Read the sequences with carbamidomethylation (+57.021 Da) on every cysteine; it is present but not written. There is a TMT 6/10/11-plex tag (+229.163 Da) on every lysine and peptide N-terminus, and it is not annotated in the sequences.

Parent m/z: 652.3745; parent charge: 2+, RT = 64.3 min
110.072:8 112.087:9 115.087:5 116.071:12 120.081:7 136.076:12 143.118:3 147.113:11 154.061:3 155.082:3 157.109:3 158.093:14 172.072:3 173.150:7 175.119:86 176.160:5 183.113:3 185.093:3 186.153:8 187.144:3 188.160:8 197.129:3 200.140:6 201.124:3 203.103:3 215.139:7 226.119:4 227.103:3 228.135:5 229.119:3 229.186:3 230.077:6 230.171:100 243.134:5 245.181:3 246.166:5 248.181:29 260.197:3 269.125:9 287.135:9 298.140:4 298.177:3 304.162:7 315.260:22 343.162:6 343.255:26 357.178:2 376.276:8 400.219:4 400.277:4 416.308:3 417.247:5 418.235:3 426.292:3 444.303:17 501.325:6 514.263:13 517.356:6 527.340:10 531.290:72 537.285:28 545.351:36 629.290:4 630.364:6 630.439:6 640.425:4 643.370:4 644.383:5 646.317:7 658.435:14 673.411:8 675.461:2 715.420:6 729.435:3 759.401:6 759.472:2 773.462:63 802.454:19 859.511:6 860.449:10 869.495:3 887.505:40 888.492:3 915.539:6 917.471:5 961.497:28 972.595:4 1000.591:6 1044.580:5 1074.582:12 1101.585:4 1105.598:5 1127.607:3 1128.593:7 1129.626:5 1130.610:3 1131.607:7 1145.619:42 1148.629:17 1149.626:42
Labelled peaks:
mz,ion
112.087,R-NH3 immonium
157.109,y1-H2O
158.093,y1-NH3
175.119,y1
185.093,internal TT-H2O
187.144,internal TI-CO
197.129,internal TI-H2O
200.140,internal NL-CO
201.124,internal ID-CO
203.103,internal TT
215.139,internal TI
228.135,internal NL
229.119,internal ID
230.077,internal DN
230.171,tag ion
243.134,internal LE
287.135,y2-NH3
304.162,y2
315.260,a1
343.162,internal IDN
343.255,b1
357.178,internal NLE
400.219,y3-NH3
416.308,a2
417.247,y3
426.292,b2-H2O
444.303,b2
514.263,y4-NH3
517.356,a3
527.340,b3-H2O
531.290,y4
545.351,b3
629.290,y5-NH3
630.439,a4
640.425,b4-H2O
643.370,precursor-H2O++
646.317,y5
658.435,b4
759.401,y6
773.462,b5
859.511,a6
860.449,y7
869.495,b6-H2O
887.505,b6
961.497,y8
972.595,a7
1000.591,b7
1129.626,b8
Putative IDs:
1. LTTIDNLER (firm, 99%)
Mods: only the fixed ones | Molecular formula: C53[13C]4H99N14[15N]O19 | Calculated mass: 1302.7346 Da | Precursor error: -0.1 ppm | Explained intensity: 63% | Backbone bonds with an ion: 8 of 8 | Protein match: DREF transcription factor (Dref, O96083) | Organism: Drosophila melanogaster | Residues the ladder does not order: none

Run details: Sample origin: Drosophila melanogaster. Conditions of this sample: extract: iPOND streptavidin pull-down of EdU-labelled nascent chromatin; multiplexed conditions: EdU pulse and thymidine chase replicates. Digestion of the proteins employed trypsin. Fragmented by HCD.